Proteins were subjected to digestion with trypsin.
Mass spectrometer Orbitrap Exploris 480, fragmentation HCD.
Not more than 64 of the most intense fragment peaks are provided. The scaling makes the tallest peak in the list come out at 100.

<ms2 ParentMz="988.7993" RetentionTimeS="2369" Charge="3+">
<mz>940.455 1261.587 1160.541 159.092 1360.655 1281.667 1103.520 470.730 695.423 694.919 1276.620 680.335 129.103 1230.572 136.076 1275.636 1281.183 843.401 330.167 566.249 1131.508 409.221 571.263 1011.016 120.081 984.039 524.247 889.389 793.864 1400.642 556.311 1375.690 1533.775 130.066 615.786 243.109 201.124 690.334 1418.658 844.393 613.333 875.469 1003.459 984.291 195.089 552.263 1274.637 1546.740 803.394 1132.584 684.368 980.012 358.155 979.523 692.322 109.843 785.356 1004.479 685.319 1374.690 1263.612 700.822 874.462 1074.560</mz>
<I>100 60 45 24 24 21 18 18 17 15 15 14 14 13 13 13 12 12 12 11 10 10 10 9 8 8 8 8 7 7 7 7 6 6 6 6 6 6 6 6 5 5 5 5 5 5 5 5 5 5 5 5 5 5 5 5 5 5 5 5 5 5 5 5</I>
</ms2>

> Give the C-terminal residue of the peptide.
Arginine, symbol R.

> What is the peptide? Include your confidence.
GHYNVNGFNQVSTWVTGYPYGVDFSR (99%)

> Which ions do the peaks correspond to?
120.081 [imm F], 136.076 [imm Y], 159.092 [imm W], 195.089 [b2], 201.124 [internal VT], 243.109 [internal NQ], 358.155 [b3], 409.221 [y3], 470.730 [y8++], 524.247 [y4], 552.263 [y9++], 566.249 [b10++], 571.263 [b5], 615.786 [b11++], 680.335 [y6], 700.822 [b13-H2O++], 793.864 [b14-H2O++], 843.401 [y7], 889.389 [b8], 940.455 [y8], 1103.520 [y9], 1131.508 [b10], 1160.541 [y10], 1230.572 [b11], 1261.587 [y11], 1360.655 [y12], 1400.642 [b13-H2O], 1418.658 [b13], 1546.740 [y13]

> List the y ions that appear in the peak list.
y3, y4, y6, y7, y8, y9, y10, y11, y12 and y13.

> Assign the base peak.
The ion at m/z 940.455 is y8, corresponding to the last 8 residues (PYGVDFSR), charge 1+.